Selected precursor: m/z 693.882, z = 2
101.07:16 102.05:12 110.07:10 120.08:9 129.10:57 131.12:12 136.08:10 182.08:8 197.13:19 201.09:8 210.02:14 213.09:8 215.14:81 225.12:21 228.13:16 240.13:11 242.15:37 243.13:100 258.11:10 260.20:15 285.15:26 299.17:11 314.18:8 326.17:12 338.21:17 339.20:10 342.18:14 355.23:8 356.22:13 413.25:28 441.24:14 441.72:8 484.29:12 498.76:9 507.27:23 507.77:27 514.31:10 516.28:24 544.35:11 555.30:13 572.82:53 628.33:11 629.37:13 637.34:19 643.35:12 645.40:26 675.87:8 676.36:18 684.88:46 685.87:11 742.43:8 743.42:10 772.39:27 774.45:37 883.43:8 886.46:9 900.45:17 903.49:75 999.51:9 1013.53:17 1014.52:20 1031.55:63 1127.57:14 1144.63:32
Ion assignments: imm(Q) at 101.07 | a1 at 102.05 | a2 at 215.14 | b2-H2O at 225.12 | int LQ at 242.15 | b2 at 243.13 | int QE at 258.11 | y2 at 260.20 | b3-H2O at 338.21 | int LLQ at 355.23 | b3 at 356.22 | y8-H2O^2 at 507.27 | y8-NH3^2 at 507.77 | int TRQK at 514.31 | y8^2 at 516.28 | y4 at 544.35 | y9^2 at 572.82 | b10^2 at 628.33 | y10^2 at 629.37 | y5 at 645.40 | p-H2O^2 at 684.88 | y6 at 774.45 | y7-NH3 at 886.46 | y7 at 903.49 | b8 at 999.51 | y8-H2O at 1013.53 | y8-NH3 at 1014.52 | y8 at 1031.55 | b9 at 1127.57 | y9 at 1144.63
Interpretation: ELLQEETRQKL
Confidence: 0.99
Not ruled out: none
PTMs: none; Molecular formula: C59H103N17O21; Calculated mass: 1385.7514 Da; Bonds covered: 10 of 10; Observed mass: 1385.749 Da; Termini: one end was not made by the enzyme

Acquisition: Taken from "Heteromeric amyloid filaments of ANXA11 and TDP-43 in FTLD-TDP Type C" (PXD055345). The sample analysed here came from Homo sapiens. Conditions of this sample: material: prefrontal cortex, sarkosyl-insoluble filament extract; clinical group: FTLD-TDP type C; extract: sarkosyl-insoluble, chymotrypsin digest; fraction: 1. Digestion protease: chymotrypsin. Measured on Q Exactive Plus (HCD).